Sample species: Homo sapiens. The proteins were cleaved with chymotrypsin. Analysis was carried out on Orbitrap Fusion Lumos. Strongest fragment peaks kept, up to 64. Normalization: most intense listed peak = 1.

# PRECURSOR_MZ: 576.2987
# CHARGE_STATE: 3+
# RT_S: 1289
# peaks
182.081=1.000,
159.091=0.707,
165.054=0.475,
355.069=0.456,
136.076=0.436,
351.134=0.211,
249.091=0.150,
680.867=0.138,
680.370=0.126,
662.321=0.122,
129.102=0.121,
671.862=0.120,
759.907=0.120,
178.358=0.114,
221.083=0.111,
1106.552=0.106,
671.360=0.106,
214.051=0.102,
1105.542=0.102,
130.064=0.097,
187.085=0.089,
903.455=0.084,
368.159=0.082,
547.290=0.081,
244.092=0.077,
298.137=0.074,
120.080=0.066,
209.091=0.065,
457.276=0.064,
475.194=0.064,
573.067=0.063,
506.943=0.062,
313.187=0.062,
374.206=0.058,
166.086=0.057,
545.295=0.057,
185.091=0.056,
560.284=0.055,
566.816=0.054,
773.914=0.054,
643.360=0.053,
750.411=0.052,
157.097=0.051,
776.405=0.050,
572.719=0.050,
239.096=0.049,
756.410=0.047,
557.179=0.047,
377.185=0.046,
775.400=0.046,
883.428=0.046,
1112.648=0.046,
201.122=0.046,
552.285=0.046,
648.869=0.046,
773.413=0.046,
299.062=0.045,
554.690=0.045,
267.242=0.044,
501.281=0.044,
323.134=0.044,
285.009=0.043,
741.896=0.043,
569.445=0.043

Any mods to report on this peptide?
Yes, the peptide bears oxidation on M2.

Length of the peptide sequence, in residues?
15 residues long.

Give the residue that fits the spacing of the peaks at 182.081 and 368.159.
Peak-to-peak difference 186.078; matches tryptophan (W), residue mass 186.079.

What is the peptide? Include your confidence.
TM[Oxidation]KGLDIQKVAGTWY, probability 0.99

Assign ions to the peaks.
182.08 [y1] | 368.16 [y2] | 249.09 [b2] | 377.19 [b3] | 547.29 [b5] | 662.32 [b6] | 775.40 [b7] | 903.46 [b8] | 680.37 [b13++] | 773.41 [b14++] | 185.09 [b2-CH4SO] | 313.19 [b3-CH4SO] | 209.09 [b4-NH3++] | 671.36 [b13-H2O++] | 671.86 [b13-NH3++] | 136.08 [immonium Y] | 159.09 [immonium W] | 680.87 [b13++ isotope] | 773.91 [b14++ isotope]

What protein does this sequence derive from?
Beta-lactoglobulin (LGB, P02754, Bos taurus), residues 22 to 36.

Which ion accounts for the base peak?
At m/z 182.081 the ion is y1, which denotes the last residue (Y), charge 1+.